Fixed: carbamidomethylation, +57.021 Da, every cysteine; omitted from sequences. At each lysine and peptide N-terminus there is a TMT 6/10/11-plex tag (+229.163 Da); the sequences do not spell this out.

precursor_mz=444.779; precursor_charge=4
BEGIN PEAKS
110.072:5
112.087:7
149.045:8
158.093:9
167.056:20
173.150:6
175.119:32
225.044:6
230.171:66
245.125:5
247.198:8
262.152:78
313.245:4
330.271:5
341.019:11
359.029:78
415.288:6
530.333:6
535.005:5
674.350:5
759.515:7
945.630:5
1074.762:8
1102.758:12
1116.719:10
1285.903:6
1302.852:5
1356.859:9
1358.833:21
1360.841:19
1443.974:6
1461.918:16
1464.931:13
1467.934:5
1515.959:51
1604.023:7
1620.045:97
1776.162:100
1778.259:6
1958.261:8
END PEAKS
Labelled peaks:
y1 175.119
y2 262.152
y6 674.350
b4 1102.758
y1-17 158.093
y2-17 245.125
a4 1074.762
R-17 immonium 112.087
intact tag 230.171
Matches:
1. KASKPISDSR - 90%
PTMs: only the fixed ones; Chemical formula: C69[13C]12H141N18[15N]3O22; Order not shown by the fragments: K1-K4, P5-D8

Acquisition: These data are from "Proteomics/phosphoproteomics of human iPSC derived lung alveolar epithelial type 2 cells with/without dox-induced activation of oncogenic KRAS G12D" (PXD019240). Species: Homo sapiens. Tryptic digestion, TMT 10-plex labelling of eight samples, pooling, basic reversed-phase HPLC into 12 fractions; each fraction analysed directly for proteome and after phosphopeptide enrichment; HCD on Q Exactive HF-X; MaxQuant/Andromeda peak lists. The sample: strain: iPSC line with NKX2-1 GFP and SFTPC tdTomato reporters; material: iPSC-derived alveolar epithelial type 2 cells; genotype: doxycycline-inducible KRAS G12D in AAVS1; extract: whole proteome; tmt mix: doxycycline vs vehicle. Digestion of the proteins employed trypsin. Instrument of acquisition: Q Exactive HF-X. Fragment m/z values are singly charged equivalents where a charge could be assigned, and as recorded otherwise.